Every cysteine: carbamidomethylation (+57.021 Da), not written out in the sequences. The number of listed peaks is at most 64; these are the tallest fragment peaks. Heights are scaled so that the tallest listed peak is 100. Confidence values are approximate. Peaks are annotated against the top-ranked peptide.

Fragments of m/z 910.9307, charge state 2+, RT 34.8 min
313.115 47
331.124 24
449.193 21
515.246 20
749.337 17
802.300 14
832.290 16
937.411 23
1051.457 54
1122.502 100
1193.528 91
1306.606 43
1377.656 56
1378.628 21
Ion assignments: y3 at 449.193, y6 at 749.337, y8 at 937.411, y9 at 1051.457, y10 at 1122.502, y11 at 1193.528, y12 at 1306.606, y13 at 1377.656, b3 at 331.124, b5 at 515.246, b3-H2O at 313.115
Leading candidate: DNTLALAANSTTAQNCR
Confidence: 99%
PTMs: only the fixed ones
Monoisotopic mass: 1819.8483 Da
Intensity explained: 91%
Precursor neutral mass: 1819.847 Da
Order taken from the database: D1-T3, S10-T11, T12-Q14, N15-R17

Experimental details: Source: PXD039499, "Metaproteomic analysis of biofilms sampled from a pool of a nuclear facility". Experimental condition: organism: biofilm bacterial community (Sphingomonas, Caulobacter, Acidovorax); material: biofilm scraped from pool wall; setting: storage pool for radioactive materials in a nuclear facility. For digestion, trypsin was used. Instrument = Q Exactive HF.